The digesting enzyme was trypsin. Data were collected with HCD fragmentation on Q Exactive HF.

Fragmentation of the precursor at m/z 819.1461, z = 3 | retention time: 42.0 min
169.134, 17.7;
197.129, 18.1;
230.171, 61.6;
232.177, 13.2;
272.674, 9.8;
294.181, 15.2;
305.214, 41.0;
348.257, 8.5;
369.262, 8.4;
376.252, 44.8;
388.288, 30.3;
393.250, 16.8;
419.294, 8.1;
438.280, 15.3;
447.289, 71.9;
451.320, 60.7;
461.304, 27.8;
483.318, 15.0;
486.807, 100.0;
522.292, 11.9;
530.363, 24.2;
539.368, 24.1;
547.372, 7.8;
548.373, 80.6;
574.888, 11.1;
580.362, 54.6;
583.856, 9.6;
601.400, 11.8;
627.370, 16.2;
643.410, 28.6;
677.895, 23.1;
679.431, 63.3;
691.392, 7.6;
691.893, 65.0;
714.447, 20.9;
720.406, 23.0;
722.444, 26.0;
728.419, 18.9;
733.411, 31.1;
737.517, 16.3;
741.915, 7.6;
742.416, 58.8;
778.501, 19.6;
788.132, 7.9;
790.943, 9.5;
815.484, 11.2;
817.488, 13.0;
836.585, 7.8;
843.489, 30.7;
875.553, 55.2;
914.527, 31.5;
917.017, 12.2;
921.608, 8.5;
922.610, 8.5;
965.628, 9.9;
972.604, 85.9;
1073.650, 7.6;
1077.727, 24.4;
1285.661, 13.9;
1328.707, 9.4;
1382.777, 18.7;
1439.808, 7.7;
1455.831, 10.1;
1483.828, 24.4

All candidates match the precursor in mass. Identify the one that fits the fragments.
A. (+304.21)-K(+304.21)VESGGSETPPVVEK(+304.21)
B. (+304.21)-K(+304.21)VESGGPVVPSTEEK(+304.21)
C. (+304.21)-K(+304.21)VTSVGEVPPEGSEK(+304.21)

(+304.21)-K(+304.21)VESGGSETPPVVEK(+304.21), candidate A.

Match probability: 0.99
Annotated peaks:
internal PV-CO	169.13
internal PV	197.13
internal PPV	294.18
intact tag	305.21
b1++	369.26
internal PPVV	393.25
y5++	438.28
y1+	451.32
b3++	483.32
y6++	486.81
internal PPVVE	522.29
y2+	580.36
b6++	583.86
b7++	627.37
y3+	679.43
b8++	691.89
b9-H2O++	733.41
b1+	737.52
b9++	742.42
y4+	778.50
b10++	790.94
b2+	836.59
y5+	875.55
b3+	965.63
y6+	972.60
y7+	1073.65
b8+	1382.78
a9+	1455.83
b9+	1483.83
Another precursor seems to contribute: (+304.21)-AAPVAEAPK(+304.21)PAEEEEAPK(+304.21)PK(+304.21), 4+, precursor 819.73. Ions: b2+ 447.29, y2+ 548.37, b4+ 643.41, b5+ 714.45, b6+ 843.49, b7+ 914.53, y4+ 1077.73